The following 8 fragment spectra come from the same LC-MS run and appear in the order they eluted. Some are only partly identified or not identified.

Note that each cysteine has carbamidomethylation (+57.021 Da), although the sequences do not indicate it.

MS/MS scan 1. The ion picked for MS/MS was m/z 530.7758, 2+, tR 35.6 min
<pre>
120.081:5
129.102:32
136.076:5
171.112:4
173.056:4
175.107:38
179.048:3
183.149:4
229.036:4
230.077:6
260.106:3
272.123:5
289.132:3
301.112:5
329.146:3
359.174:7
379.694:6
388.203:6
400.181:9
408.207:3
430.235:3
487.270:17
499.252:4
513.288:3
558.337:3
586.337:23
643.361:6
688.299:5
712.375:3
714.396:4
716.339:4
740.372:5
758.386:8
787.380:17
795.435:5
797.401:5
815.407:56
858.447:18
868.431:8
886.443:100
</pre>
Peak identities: 175.107 y2 +VG, 289.132 b2 +KC, 388.203 b3 +V, 487.270 b4 +V, 586.337 b5 +V, 643.361 b6 +G, 758.386 b7 +D, 379.694 b7^2, 815.407 b8 +G, 408.207 b8^2, 886.443 b9 +A, 400.181 y5-18, 740.372 b7-18, 797.401 b8-18, 868.431 b9-18, 858.447 a9, 171.112 AV internal, 173.056 GD internal, 230.077 GDG internal, 260.106 CV internal, 272.123 VGD internal, 301.112 GDGA internal, 329.146 VGDG internal, 359.174 CVV internal
Ranked matches:
  KCVVVGDGAVG (secure)
Mods: only the fixed ones | Monoisotopic mass: 1059.5383 Da | Measured neutral mass: 1059.537 Da

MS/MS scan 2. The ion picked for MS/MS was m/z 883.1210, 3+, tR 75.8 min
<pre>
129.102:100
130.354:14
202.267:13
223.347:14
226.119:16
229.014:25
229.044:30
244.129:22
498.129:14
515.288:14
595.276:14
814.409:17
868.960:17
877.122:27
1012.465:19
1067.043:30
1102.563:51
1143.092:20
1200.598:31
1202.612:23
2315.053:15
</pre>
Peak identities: 1067.043 y21^2, 1102.563 y22^2 +A, 1202.612 y24^2 +TV, 244.129 b2 +KD, 515.288 b5 +TVA, 1143.092 b23^2, 1200.598 b24^2 +D, 226.119 b2-18, 877.122 parent-18^3
Ranked matches:
  KDTVATQLSEAVDATRGAVQSGVDKT (uncertain)
Measured neutral mass: 2646.341 Da

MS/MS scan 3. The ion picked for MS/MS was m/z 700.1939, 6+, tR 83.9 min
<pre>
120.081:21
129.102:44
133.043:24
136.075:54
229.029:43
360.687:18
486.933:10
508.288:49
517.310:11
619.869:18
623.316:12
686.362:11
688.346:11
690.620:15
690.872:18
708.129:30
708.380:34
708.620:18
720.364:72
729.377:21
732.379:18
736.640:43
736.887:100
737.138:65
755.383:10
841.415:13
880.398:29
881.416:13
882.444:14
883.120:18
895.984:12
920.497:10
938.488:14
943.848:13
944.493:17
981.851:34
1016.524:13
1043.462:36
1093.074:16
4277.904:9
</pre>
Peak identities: 508.288 y4, 623.316 y5 +D, 720.364 y6 +P, 360.687 y6^2, 880.398 y7 +C, 1043.462 y8 +Y, 517.310 b5, 895.984 b16^2, 981.851 b27^3, 120.081 imm. F, 133.043 imm. C(cam), 136.075 imm. Y
Ranked matches:
  KAVAFQNPQTHVIENLHAAAYRNALANPLYCPDYRIG (probable)
Mods: only the fixed ones | Monoisotopic mass: 4195.1174 Da | Measured neutral mass: 4195.120 Da

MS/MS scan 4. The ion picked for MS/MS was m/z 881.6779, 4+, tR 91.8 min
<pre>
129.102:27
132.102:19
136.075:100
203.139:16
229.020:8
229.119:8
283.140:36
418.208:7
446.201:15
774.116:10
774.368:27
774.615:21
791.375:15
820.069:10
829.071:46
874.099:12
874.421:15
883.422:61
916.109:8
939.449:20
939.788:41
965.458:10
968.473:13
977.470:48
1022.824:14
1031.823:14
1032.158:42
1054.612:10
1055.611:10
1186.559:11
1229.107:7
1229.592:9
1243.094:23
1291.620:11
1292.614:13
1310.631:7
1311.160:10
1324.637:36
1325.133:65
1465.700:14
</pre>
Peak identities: 132.102 y1 +I, 203.139 y2 +A, 965.458 b16^2, 1186.559 b21^2, 791.375 b21^3, 1243.094 b22^2 +L, 829.071 b22^3, 1324.637 b23^2 +Y, 883.422 b23^3, 939.449 b25^3 +PA, 1465.700 b26^2 +N, 977.470 b26^3, 1031.823 b27^3 +Y, 229.119 LD internal, 283.140 PAN internal, 446.201 YPAN internal, 136.075 imm. Y, 939.788 b25^3 isotope, 1032.158 b27^3 isotope, 1325.133 b23^2 isotope
Ranked matches:
  KLGEEDEQGWCRGRLDSGQLGLYPANYVEAI (probable)
Mods: only the fixed ones | Monoisotopic mass: 3522.6838 Da | Measured neutral mass: 3522.682 Da

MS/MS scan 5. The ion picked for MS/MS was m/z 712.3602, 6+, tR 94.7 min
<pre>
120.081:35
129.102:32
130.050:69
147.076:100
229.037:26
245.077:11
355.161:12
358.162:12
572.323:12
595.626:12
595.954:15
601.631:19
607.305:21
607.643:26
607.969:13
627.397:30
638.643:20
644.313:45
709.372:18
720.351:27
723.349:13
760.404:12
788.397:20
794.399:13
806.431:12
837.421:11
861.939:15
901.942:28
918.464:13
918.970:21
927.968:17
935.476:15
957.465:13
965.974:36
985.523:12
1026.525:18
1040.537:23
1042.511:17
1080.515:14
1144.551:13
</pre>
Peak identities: 147.076 y1 +Q, 572.323 b5, 709.372 b6 +H, 837.421 b15^2, 901.942 b16^2 +E, 601.631 b16^3, 965.974 b17^2 +Q, 644.313 b17^3, 720.351 b19^3 +ID, 1144.551 b20^2 +E, 130.050 y1-17, 355.161 y3-17, 957.465 b17-17^2, 245.077 DE internal, 358.162 IDE internal, 120.081 imm. F
Ranked matches:
  KACVIHGTDLKDFTSEQIDEILQNHTEIVFARTSPQQ (uncertain)
Measured neutral mass: 4268.118 Da

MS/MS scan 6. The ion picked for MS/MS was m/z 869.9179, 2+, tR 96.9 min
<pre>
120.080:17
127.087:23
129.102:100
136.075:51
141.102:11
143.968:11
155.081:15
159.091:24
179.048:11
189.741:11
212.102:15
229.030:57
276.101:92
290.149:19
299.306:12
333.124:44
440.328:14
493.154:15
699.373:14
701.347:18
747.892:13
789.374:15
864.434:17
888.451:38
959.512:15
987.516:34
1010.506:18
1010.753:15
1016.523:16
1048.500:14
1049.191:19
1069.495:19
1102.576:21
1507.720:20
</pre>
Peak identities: 179.048 y1 +C, 276.101 y2 +P, 333.124 y3 +G, 493.154 y4 +C, 440.328 b4, 120.080 imm. F, 159.091 imm. W
Ranked matches:
  KLVVVDFSATWCGPC (probable)
Mods: only the fixed ones | Monoisotopic mass: 1737.8218 Da | Measured neutral mass: 1737.821 Da

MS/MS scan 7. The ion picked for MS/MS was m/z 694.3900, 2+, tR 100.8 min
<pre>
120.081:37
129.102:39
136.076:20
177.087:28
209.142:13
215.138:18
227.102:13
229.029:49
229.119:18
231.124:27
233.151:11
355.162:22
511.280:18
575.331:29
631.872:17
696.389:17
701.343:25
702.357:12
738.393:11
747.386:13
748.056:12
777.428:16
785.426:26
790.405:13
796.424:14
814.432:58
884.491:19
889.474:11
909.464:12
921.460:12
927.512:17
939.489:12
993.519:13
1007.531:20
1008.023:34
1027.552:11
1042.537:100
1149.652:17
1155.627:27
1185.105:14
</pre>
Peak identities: 233.151 y2 +LT, 701.343 b7, 814.432 b8 +I, 927.512 b9 +I, 1042.537 b10 +D, 1155.627 b11 +I, 215.138 y2-18, 796.424 b8-18
Ranked matches:
  KGVDEATIIDILT (probable)
Mods: none | Monoisotopic mass: 1386.7606 Da | Measured neutral mass: 1386.765 Da

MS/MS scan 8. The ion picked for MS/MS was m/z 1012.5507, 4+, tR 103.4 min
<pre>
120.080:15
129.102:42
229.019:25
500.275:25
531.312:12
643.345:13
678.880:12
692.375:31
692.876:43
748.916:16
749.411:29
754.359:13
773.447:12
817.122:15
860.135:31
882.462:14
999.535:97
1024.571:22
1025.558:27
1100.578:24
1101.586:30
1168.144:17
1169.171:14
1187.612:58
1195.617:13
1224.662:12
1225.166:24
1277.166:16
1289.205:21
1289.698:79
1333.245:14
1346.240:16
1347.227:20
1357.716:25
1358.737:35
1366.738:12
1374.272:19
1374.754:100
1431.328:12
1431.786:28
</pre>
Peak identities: 531.312 y5, 773.447 y7 +EL, 999.535 y9 +PE, 500.275 y9^2, 1100.578 y10 +T, 1187.612 y11 +S, 1357.716 y13 +GI, 1024.571 b9, 692.375 b12^2 +PYV, 748.916 b13^2 +I, 1224.662 b21^2, 1289.205 b22^2 +E, 1374.272 b24^2 +LG, 120.080 b3-18^2, 1366.738 b12-17, 692.876 b12^2 isotope, 749.411 b13^2 isotope, 1101.586 y10 isotope, 1225.166 b21^2 isotope
Ranked matches:
  KAGPHKEIYPYVIQELRPTLNELGISTPEELGLDKV (probable)
Mods: none | Monoisotopic mass: 4046.1728 Da | Measured neutral mass: 4046.174 Da

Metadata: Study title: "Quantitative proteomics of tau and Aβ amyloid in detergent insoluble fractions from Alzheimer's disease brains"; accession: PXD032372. Source species: Homo sapiens. Conditions of this sample: material: frontal cortex; clinical group: Alzheimer's disease. Proteolysis: Lys-N. MS/MS on Orbitrap Eclipse, fragmentation by HCD.